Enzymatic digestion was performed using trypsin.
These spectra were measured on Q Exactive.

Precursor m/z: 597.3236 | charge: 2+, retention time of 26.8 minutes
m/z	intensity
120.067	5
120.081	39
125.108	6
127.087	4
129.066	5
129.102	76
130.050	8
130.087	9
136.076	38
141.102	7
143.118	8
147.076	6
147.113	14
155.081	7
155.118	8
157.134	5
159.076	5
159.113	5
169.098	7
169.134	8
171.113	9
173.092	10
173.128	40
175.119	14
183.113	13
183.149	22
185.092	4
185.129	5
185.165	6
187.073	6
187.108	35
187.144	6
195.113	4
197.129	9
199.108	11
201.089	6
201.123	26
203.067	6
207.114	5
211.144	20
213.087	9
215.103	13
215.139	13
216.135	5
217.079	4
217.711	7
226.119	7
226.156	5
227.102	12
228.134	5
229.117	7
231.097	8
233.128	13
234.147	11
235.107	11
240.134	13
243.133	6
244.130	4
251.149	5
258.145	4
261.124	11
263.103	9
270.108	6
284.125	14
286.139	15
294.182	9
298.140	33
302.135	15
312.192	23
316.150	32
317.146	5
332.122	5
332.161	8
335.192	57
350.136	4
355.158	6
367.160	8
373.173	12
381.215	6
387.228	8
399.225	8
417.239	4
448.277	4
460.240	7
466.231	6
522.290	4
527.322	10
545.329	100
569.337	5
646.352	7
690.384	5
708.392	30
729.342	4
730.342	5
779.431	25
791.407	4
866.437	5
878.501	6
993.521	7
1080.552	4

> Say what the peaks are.
129.10 (y1-H2O+); 130.09 (y1-NH3+); 136.08 (imm Y); 147.11 (y1+); 173.13 (a2+); 183.11 (b2-H2O+); 201.12 (b2+); 216.14 (y2-H2O+); 234.15 (y2+); 284.13 (int SDV-H2O); 286.14 (int DVA); 294.18 (int PIT-H2O); 298.14 (b3-H2O+); 302.14 (int SDV); 312.19 (int PIT); 316.15 (b3+); 332.16 (int AYP); 335.19 (y3+); 373.17 (int SDVA); 381.22 (y7-H2O++); 399.23 (int PITS); 448.28 (y4+); 527.32 (y5-H2O+); 545.33 (y5+); 690.38 (y6-H2O+); 708.39 (y6+); 779.43 (y7+); 878.50 (y8+); 993.52 (y9+); 1080.55 (y10+)

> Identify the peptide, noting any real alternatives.
LSDVAYPITSK
Confidence in the match: 0.99
Next best: n/a

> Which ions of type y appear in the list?
y1, y2, y3, y4, y5, y6, y7, y8, y9 and y10.

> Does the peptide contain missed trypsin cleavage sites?
No missed sites.

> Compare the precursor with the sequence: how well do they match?
The calculated value is m/z 597.3243, and the resulting error is -1.1 ppm.

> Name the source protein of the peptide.
Endoplasmic reticulum chaperone BIP (AA0117_g6657, A0A177D9G3, Alternaria alternata), residues 645 to 655 (other genes whose proteins hold it: 1).